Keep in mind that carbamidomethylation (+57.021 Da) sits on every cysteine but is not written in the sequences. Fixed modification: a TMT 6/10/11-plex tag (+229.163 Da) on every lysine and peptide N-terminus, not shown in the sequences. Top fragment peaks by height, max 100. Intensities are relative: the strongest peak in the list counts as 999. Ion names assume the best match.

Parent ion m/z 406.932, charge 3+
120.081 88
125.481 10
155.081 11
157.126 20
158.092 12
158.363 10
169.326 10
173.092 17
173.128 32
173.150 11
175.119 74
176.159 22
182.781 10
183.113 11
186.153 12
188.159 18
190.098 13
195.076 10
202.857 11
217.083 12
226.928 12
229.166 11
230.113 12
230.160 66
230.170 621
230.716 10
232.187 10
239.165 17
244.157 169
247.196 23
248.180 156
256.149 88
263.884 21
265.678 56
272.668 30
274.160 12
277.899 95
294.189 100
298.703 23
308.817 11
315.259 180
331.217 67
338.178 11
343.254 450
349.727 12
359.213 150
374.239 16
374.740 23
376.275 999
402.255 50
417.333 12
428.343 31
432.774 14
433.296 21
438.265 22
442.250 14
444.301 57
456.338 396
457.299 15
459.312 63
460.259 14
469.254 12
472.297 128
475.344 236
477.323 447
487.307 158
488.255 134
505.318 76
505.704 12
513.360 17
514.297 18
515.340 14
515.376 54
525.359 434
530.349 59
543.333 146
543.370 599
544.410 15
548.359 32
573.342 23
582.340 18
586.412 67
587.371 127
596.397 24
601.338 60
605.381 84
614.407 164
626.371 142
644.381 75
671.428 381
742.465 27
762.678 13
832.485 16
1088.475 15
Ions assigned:
  155.081 int AT-H2O
  173.092 int AT
  230.113 int GAT
  230.160 y2-H2O(2+)
  230.170 whole tag
  239.165 y2(2+)
  265.678 y3-H2O(2+)
  294.189 y4-H2O(2+)
  315.259 a1
  343.254 b1
  376.275 y1
  428.343 a2
  456.338 b2
  459.312 y2-H2O
  477.323 y2
  515.376 a3
  525.359 b3-H2O
  530.349 y3-H2O
  543.370 b3
  548.359 y3
  586.412 a4
  587.371 y4-H2O
  596.397 b4-H2O
  605.381 y4
  614.407 b4
  671.428 b5
  742.465 b6
Candidate: LLSAGATK
Conf.: secure
Mods: only the fixed ones; Molecular formula: C49[13C]8H101N11[15N]2O15; Theoretical neutral mass: 1217.7749 Da; Intensity explained: 66%; Protein: Ribose-phosphate pyrophosphokinase 2 (PRPS2, P11908); Position in protein: 236-243; Residues the ladder does not order: none

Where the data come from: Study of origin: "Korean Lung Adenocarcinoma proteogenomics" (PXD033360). The sample analysed here came from Homo sapiens. Experimental condition: material: lung tissue; clinical group: never-smoker lung adenocarcinoma without EGFR or ALK alteration; extract: tryptic peptides, high-pH reversed-phase fraction, global proteome; fraction: 24. Proteins were digested with trypsin. The instrument in this experiment was Q Exactive; ions were fragmented by HCD.